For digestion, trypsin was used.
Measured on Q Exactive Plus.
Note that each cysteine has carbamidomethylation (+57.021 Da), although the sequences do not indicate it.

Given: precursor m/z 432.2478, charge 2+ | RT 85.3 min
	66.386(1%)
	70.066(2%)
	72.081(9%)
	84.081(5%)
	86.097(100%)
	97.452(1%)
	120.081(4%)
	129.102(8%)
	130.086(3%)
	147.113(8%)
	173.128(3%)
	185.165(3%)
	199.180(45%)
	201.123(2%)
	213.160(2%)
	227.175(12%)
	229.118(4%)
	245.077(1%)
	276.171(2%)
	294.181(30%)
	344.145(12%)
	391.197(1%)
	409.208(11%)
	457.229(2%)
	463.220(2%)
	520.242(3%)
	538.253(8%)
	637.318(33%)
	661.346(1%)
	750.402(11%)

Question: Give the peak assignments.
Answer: 147.11 [y1 +K] | 294.18 [y2 +F] | 409.21 [y3 +D] | 538.25 [y4 +E] | 637.32 [y5 +V] | 750.40 [y6 +L] | 227.18 [b2 +LL] | 129.10 [y1-H2O] | 130.09 [y1-NH3] | 276.17 [y2-H2O] | 391.20 [y3-H2O] | 520.24 [y4-H2O] | 199.18 [a2] | 185.17 [int(LV-CO)] | 201.12 [int(VE-CO)] | 213.16 [int(LV)] | 229.12 [int(VE)] | 245.08 [int(ED)] | 344.15 [int(VED)] | 457.23 [int(LVED)] | 72.08 [imm(V)] | 84.08 [imm(K-NH3)] | 86.10 [imm(L/I)] | 120.08 [imm(F)]

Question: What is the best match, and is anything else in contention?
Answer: {"LLVEDFK": "99%"}

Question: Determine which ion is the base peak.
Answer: The identity of the m/z 86.097 peak is imm(L/I): the immonium ion of leucine or isoleucine.

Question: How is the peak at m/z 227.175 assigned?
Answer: Identity of m/z 227.175: b2 - the first 2 residues (LL), charge 1+.

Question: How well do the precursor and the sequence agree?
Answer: Computed m/z 432.2473, giving +1.2 ppm error.

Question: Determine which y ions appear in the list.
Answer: y1, y2, y3, y4, y5 and y6.